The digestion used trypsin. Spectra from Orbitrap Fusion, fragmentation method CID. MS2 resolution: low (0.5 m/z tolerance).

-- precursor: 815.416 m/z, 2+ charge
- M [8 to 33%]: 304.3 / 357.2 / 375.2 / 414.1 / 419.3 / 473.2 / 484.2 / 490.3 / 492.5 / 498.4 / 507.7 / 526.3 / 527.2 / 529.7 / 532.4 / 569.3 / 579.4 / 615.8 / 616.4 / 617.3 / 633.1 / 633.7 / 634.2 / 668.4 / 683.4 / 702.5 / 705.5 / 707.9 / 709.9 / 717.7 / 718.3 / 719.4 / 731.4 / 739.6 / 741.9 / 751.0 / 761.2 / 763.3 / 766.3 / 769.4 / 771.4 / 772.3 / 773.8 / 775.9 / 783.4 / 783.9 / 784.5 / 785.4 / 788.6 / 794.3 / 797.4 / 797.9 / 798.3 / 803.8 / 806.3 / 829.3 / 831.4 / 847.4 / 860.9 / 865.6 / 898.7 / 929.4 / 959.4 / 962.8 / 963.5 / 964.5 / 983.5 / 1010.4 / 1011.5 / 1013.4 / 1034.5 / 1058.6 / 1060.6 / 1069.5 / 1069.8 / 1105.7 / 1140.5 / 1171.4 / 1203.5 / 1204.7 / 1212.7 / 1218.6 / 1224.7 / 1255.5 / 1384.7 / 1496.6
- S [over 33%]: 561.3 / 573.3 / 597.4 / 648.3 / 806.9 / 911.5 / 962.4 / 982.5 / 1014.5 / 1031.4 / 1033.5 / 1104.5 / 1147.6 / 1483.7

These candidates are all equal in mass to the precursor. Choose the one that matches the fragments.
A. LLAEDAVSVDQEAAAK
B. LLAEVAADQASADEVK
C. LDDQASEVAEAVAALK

B
The b and y ions that match come to 7 for A, 22 for B and 5 for C.

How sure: almost certain
Peaks accounted for:
- y_3, 375.2
- y_4, 490.3
- y_5, 561.3
- y_6, 648.3
- y_7, 719.4
- y_8, 847.4
- y_9, 962.4
- y_10, 1033.5
- y_11, 1104.5
- y_12, 1203.5
- b_5, 526.3
- b_6, 597.4
- b_7, 668.4
- b_8, 783.4
- b_9, 911.5
- b_10, 982.5
- b_11, 1069.5
- b_12, 1140.5
- b_13, 1255.5
- b_14, 1384.7
- b_15, 1483.7
- y_3-H2O, 357.2
- b_6-H2O, 579.4
- a_5, 498.4
- a_6, 569.3
- prec-H2O++, 806.9
- b_5 isotope, 527.2
- b_10 isotope, 983.5
- y_10 isotope, 1034.5
- y_11 isotope, 1105.7